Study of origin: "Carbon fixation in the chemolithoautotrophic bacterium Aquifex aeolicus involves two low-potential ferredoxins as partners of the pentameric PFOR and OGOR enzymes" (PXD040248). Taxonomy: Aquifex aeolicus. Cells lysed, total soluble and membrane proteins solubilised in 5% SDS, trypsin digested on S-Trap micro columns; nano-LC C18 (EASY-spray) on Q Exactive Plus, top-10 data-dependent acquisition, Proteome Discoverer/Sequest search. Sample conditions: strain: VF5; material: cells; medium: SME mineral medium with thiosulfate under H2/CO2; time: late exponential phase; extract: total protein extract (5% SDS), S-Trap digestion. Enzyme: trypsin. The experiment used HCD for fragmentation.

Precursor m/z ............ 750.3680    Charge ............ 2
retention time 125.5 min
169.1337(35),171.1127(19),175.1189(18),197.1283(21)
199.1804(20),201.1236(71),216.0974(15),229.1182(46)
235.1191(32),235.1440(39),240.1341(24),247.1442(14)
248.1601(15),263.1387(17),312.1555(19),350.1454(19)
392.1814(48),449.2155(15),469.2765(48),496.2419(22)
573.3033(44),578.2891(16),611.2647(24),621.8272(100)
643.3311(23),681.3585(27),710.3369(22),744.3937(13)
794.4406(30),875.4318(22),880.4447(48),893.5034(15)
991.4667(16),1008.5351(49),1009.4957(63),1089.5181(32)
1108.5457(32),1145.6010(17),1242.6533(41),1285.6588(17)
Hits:
* DIYVEGIVDYEGK: very high
Modified residues: none | Molecular formula: C68H102N14O24 | Calculated monoisotopic mass: 1498.7191 Da | Intensity explained: 32% | Bond coverage: 7 of 12 | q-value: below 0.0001 | Protein: Uncharacterized protein aq_914 (aq_914, O67059) | Observed mass: 1498.721 Da
Fragment matches: a2 at 201.1236, b2 at 229.1182, b3 at 392.1814, y4 at 496.2419, y5 at 611.2647, y6 at 710.3369, y8 at 880.4447, y9-18 at 991.4667, y9 at 1009.4957, y10 at 1108.5457